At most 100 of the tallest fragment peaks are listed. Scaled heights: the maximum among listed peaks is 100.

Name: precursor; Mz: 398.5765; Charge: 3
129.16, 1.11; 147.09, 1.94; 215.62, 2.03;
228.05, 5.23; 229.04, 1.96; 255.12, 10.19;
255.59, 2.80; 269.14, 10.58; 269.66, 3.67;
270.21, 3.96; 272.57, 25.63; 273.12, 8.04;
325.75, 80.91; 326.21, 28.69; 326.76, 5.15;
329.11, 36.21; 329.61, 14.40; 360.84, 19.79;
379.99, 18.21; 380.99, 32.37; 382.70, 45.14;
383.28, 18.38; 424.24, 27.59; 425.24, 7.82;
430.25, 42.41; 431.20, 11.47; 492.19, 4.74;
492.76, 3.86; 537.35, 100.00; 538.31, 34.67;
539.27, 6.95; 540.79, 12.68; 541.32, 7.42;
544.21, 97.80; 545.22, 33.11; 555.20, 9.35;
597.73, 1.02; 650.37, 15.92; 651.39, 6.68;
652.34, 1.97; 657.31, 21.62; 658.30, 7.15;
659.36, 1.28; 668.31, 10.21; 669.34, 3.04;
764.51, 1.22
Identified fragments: [(215.62, "y3^2+"), (269.14, "b6^2+"), (272.57, "y4^2+"), (326.21, "b8^2+"), (329.11, "y6^2+"), (382.70, "b9^2+"), (383.28, "b4"), (430.25, "y3"), (431.20, "y3 13C"), (537.35, "b6"), (538.31, "b6 13C"), (555.20, "y11^2+"), (657.31, "y6"), (658.30, "y6 13C"), (764.51, "b9")]
Likeliest peptide: [Formyl]-GALIGPGGIVRR (confidence 60%); else anything else (confidence 40%)
Precursor neutral mass: 1192.708 Da

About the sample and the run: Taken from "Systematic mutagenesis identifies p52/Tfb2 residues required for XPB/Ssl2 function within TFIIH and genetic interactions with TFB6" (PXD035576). The sample under study is from Saccharomyces cerevisiae. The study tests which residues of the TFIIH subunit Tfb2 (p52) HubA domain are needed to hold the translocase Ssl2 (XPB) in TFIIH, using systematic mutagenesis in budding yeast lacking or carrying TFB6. Recorded for this sample: material: Rad3-protein A immunoprecipitate (TFIIH) from whole-cell extract; medium: CSM minus leucine; extract: IgG pull-down, TEV elution, trypsin digest. Enzyme used for proteolysis: trypsin. The instrument was Orbitrap Eclipse. MS2 resolution: low (0.5 m/z tolerance).